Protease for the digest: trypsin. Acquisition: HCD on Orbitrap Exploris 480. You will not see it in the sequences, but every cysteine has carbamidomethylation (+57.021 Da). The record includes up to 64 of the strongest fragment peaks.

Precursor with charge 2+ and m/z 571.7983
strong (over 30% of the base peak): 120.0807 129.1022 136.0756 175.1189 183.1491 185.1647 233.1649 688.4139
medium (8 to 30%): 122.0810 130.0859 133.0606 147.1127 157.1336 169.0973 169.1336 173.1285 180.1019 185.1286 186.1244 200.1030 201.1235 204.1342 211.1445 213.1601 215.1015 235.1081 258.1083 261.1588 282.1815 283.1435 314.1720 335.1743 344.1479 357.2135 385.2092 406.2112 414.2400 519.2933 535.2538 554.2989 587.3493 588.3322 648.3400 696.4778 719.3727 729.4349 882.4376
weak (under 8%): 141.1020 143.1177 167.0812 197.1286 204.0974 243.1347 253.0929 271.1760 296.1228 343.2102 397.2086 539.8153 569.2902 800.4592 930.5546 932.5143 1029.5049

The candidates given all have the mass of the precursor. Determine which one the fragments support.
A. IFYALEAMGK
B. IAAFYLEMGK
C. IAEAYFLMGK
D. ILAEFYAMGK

IFYALEAMGK, candidate A. The number of matched b and y ions is 10 for A, 5 for B, 7 for C and 5 for D.

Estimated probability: 0.99
Peaks accounted for:
120.0807 → Imm-F
129.1022 → y1-H2O
233.1649 → a2
136.0756 → Imm-Y
882.4376 → y8
261.1588 → b2
719.3727 → y7
147.1127 → y1
335.1743 → y3
406.2112 → y4
204.1342 → y2
130.0859 → y1-NH3
314.1720 → int. ALE
648.3400 → y6
385.2092 → int. ALEA
535.2538 → y5
186.1244 → y2-H2O
1029.5049 → y9